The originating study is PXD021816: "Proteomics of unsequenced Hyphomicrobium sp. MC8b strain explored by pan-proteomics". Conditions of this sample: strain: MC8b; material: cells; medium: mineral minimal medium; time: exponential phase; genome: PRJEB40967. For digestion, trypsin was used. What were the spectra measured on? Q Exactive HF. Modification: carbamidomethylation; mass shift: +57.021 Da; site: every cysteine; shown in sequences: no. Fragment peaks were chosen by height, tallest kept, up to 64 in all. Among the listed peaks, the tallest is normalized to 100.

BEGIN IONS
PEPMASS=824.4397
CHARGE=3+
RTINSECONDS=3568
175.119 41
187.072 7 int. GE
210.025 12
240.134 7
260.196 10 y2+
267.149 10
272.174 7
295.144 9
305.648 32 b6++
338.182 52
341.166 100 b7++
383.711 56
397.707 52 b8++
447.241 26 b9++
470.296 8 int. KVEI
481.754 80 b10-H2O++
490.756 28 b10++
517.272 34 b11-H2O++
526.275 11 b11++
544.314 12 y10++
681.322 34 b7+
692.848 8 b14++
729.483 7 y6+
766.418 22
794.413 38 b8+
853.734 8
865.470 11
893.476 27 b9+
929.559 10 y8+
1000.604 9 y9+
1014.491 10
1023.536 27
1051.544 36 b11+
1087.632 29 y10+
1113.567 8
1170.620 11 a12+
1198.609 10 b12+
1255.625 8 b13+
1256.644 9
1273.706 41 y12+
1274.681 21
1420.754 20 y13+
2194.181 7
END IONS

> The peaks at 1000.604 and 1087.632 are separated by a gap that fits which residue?
The gap amounts to 87.028; the matching residue is serine (S) at residue mass 87.032.

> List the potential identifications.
{"RMGHAGAIVSAFGESAAEKVEILK": "near certain, 99%"}

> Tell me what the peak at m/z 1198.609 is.
m/z 1198.609 is identified as b12+, representing the first 12 residues (RMGHAGAIVSAF), charge 1+.

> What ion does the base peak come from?
The peak at m/z 341.166 is assigned to b7++, which represents the first 7 residues (RMGHAGA), charge 2+.

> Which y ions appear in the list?
y2, y6, y8, y9, y10, y12 and y13.